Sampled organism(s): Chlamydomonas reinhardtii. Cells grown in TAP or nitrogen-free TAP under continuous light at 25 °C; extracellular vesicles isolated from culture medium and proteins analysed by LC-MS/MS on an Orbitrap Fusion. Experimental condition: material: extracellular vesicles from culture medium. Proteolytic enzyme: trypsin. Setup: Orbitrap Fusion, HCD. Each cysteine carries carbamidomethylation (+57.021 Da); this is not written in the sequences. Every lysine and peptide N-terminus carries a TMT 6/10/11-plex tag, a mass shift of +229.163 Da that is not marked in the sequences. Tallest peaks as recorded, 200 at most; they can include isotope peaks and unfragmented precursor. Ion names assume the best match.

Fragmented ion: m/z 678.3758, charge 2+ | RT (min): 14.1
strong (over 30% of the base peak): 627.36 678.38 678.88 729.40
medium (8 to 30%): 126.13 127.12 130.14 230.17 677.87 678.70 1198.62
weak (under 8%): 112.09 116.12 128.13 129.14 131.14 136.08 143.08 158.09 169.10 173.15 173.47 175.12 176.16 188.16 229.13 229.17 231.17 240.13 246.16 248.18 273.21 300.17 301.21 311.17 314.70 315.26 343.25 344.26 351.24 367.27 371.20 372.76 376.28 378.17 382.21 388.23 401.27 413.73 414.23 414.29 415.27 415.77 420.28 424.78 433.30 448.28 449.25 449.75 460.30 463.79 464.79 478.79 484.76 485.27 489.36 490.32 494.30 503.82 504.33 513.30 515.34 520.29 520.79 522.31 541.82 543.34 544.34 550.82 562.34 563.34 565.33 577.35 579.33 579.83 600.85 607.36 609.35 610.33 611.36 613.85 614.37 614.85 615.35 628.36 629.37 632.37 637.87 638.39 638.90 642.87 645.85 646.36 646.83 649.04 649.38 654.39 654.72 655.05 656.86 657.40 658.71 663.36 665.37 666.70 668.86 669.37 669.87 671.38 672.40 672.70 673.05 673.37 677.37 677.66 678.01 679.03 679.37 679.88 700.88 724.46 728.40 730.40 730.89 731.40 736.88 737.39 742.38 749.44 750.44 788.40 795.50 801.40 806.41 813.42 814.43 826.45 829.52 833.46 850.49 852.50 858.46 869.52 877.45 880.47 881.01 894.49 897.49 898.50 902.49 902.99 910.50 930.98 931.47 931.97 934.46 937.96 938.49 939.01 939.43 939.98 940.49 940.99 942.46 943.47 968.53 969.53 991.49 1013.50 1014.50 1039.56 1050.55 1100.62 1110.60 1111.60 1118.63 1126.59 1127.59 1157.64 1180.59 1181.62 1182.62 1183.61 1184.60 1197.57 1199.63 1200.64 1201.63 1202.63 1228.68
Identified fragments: 175.12 (y1), 246.16 (y2), 388.23 (y4), 627.36 (y7), 742.38 (y8), 813.42 (y9), 942.46 (y10), 1013.50 (y11), 343.25 (b1), 414.29 (b2), 543.34 (b3), 614.37 (b4), 729.40 (b5), 826.45 (b6), 897.49 (b7), 968.53 (b8), 1039.56 (b9), 1110.60 (b10), 1181.62 (b11), 158.09 (y1-NH3), 229.13 (y2-NH3), 300.17 (y3-NH3), 371.20 (y4-NH3), 610.33 (y7-NH3), 315.26 (a1), 515.34 (a3), 669.37 (p-H2O(2+)), 678.38 (p(2+)), 143.08 (int(AA)), 169.10 (int(PA)), 240.13 (int(PAA)), 311.17 (int(PAAA)), 382.21 (int(PAAAA)), 112.09 (imm(R-NH3)), 230.17 (whole tag), 126.13 (reporter ion), 127.12 (reporter ion), 128.13 (reporter ion), 129.14 (reporter ion), 130.14 (reporter ion), 131.14 (reporter ion), 231.17 (whole tag iso1), 344.26 (b1 iso1), 544.34 (b3 iso1), 628.36 (y7 iso1), 669.87 (p-H2O(2+) iso1), 678.88 (p(2+) iso1), 730.40 (b5 iso1), 731.40 (b5 iso2), 814.43 (y9 iso1), 898.50 (b7 iso1), 943.47 (y10 iso1), 1014.50 (y11 iso1), 1111.60 (b10 iso1), 1182.62 (b11 iso1)
Best match: LAEADPAAAAAR
Estimated confidence: 99%
Mods: only the fixed ones
Elemental formula: C55[13C]4H99N16[15N]O19
Theoretical neutral mass: 1354.7408 Da
Precursor error: -2.7 ppm
Explained intensity: 65%
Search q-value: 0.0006
Taxon: Chlamydomonas reinhardtii